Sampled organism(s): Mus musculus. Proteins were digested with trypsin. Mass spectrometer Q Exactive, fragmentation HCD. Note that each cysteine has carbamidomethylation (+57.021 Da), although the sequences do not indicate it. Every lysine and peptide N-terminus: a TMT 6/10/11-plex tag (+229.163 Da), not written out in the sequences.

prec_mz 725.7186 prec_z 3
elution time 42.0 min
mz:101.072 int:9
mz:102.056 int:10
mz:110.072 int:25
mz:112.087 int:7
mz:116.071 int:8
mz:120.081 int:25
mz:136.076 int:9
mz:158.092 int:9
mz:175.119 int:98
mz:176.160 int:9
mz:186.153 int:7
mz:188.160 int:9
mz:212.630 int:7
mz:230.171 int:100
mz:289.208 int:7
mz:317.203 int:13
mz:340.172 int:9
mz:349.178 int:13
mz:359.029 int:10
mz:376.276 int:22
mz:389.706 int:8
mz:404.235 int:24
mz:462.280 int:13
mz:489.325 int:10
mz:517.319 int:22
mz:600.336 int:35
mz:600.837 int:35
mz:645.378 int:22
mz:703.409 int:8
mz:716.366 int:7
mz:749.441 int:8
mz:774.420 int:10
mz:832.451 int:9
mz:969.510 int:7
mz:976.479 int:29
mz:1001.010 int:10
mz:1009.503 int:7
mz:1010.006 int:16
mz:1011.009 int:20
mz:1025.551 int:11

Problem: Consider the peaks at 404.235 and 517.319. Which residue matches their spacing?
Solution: The two peaks differ by 113.084; this matches leucine or isoleucine (L/I), residue mass 113.084.

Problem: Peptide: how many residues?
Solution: The peptide has 14 residues.

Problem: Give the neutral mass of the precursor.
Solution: Taking the proton mass 1.00728 off the m/z and then multiplying by 3 gives 2174.134 Da.

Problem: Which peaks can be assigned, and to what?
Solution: y1 (175.119), y5^2+ (462.280), y7^2+ (600.336), b1 (317.203), b2 (404.235), b3 (517.319), b4 (645.378), b5 (774.420), b7 (976.479), b13^2+ (1001.010), y1-NH3 (158.092), a1 (289.208), a3 (489.325), internal YKLD (749.441), immonium Q (101.072), immonium E (102.056), immonium R-NH3 (112.087), immonium F (120.081), immonium Y (136.076), tag ion (230.171), y7^2+ 13C (600.837)

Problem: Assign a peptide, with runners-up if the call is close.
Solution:
#1 SSLQQ(+0.98)SDFEYKLDR (confidence 0.98)

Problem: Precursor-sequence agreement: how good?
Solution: The theoretical value, m/z 725.7160, yields a relative error of +3.6 ppm.

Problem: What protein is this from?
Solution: Nebulin (Neb, A0A571BF58), residues 6332 to 6345.

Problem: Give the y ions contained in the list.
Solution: y1, y5 and y7.

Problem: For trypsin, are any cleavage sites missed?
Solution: Yes; the enzyme missed 1, after K11.